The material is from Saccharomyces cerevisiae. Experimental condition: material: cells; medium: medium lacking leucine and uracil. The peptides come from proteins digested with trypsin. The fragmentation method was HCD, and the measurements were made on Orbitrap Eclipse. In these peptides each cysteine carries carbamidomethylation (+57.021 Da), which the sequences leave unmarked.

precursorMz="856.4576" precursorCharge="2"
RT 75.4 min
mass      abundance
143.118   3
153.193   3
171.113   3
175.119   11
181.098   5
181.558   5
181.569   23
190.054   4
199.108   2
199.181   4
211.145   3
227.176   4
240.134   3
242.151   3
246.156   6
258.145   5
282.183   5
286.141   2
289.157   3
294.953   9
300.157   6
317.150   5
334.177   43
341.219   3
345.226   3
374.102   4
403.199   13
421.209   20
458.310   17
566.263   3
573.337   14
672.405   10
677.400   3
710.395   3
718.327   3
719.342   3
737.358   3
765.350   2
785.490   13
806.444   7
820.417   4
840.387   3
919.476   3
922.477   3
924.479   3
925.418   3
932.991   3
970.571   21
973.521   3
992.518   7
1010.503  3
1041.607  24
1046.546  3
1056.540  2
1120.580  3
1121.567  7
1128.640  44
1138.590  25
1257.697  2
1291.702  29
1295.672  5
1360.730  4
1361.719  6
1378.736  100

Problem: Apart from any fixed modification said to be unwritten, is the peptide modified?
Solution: Yes. To report: acetylation on K2.

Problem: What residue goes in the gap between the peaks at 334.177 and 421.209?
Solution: The gap amounts to 87.032; the matching residue is serine (S) at residue mass 87.032.

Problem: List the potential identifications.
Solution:
1) YK[+42.0106]SYSANALVDLVAR - near certain, 99%

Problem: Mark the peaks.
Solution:
y1	175.119
y2	246.156
y3	345.226
y4	458.310
y5	573.337
y6	672.405
y7	785.490
y9	970.571
y10	1041.607
y11	1128.640
y12	1291.702
y13	1378.736
b2	334.177
b3	421.209
y13-H2O	1360.730
y13-NH3	1361.719
b2-NH3	317.150
b3-H2O	403.199
b4-H2O	566.263
b10-H2O	1121.567
VA internal	171.113
K[+42.0106]S-H2O internal	240.134
K[+42.0106]S internal	258.145
K(ac) immonium	143.118

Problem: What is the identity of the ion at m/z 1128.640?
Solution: Ion: y11. m/z: 1128.640. Corresponds to the last 11 residues (SANALVDLVAR), charge 1+.

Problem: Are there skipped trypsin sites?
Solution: No, none.

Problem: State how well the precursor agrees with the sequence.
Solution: The calculated value is m/z 856.4543, and the resulting error is +3.8 ppm.